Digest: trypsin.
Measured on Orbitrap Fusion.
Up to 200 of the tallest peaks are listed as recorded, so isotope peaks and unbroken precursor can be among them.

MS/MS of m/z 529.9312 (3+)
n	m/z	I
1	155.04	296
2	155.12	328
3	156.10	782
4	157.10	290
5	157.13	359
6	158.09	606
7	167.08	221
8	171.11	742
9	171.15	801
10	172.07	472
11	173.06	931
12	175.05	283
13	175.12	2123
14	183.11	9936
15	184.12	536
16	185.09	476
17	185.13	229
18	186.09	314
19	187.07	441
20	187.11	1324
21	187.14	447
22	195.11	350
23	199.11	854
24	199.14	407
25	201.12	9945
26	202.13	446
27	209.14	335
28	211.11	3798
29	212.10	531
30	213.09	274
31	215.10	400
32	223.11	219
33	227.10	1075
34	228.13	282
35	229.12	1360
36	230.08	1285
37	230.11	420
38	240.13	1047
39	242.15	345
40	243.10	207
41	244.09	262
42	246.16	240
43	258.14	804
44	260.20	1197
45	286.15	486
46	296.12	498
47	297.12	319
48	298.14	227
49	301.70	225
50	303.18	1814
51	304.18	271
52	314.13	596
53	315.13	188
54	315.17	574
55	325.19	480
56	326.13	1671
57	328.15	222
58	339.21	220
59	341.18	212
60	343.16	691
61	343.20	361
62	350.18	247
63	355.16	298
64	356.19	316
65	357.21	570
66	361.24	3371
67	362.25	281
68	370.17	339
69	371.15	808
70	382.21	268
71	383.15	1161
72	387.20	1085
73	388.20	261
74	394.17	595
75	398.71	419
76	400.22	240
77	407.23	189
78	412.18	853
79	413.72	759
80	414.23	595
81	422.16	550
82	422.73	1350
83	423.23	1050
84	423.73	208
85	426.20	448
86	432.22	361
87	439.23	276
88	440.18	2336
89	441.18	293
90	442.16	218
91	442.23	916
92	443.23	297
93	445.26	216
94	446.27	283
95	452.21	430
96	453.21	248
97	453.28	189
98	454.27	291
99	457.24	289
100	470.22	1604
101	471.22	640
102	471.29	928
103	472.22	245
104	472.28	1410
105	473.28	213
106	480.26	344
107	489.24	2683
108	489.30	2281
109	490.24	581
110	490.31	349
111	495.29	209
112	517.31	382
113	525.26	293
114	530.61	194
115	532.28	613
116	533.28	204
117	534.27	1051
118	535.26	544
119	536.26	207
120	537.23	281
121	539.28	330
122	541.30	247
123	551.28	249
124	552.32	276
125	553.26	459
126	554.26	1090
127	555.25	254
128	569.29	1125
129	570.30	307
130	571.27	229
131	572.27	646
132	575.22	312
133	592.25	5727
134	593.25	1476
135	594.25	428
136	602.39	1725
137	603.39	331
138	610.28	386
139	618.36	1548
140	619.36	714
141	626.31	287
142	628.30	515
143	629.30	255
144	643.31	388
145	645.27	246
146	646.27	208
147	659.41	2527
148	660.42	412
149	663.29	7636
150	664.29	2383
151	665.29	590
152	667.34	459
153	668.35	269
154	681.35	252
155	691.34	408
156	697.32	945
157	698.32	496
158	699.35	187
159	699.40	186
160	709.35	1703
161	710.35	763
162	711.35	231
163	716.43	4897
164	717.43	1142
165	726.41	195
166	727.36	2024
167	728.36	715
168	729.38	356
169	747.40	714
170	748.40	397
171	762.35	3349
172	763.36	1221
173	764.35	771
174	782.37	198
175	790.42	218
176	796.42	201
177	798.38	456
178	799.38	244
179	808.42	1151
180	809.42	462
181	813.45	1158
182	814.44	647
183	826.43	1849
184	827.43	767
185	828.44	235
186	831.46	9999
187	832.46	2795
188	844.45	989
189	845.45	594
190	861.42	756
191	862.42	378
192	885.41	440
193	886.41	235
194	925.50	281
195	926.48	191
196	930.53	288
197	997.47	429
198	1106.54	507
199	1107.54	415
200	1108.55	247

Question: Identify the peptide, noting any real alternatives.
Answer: EKPSEGVVVACGEGAR
Probability correct: 99%

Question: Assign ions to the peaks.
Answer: 158.09 [y1-NH3], 175.12 [y1], 240.13 [b2-H2O], 244.09 [internal-GEG], 246.16 [y2], 258.14 [b2], 286.15 [y3-NH3], 296.12 [internal-PSE-H2O], 303.18 [y3], 304.18 [y3 isotope], 314.13 [internal-PSE], 315.13 [internal-GEGA], 371.15 [internal-PSEG], 432.22 [y4], 442.23 [b4], 443.23 [b4 isotope], 470.22 [internal-PSEGV], 471.22 [internal-PSEGV isotope], 472.22 [y5-NH3], 489.24 [y5], 490.24 [y5 isotope], 553.26 [b5-H2O], 569.29 [internal-PSEGVV], 570.30 [internal-PSEGVV isotope], 571.27 [b5], 575.22 [y6-NH3], 592.25 [y6], 593.25 [y6 isotope], 594.25 [y6 2nd isotope], 610.28 [b6-H2O], 628.30 [b6], 629.30 [b6 isotope], 643.31 [b13++], 645.27 [y7-H2O], 646.27 [y7-NH3], 663.29 [y7], 664.29 [y7 isotope], 665.29 [y7 2nd isotope], 709.35 [b7-H2O], 710.35 [b7-H2O isotope], 711.35 [b7-H2O 2nd isotope], 727.36 [b7], 728.36 [b7 isotope], 762.35 [y8], 763.36 [y8 isotope], 764.35 [y8 2nd isotope], 808.42 [b8-H2O], 809.42 [b8-H2O isotope], 826.43 [b8], 827.43 [b8 isotope], 828.44 [b8 2nd isotope], 861.42 [y9], 862.42 [y9 isotope], 925.50 [b9]

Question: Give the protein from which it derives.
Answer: Co-chaperonin GroES (groES, Q5LV16, Ruegeria pomeroyi), residues 33 to 48.

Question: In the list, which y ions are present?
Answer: y1, y2, y3, y4, y5, y6, y7, y8 and y9.

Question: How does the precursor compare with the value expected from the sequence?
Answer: Taking 529.9314 as the calculated m/z, the error equals -0.3 ppm.

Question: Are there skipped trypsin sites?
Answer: Count: 0.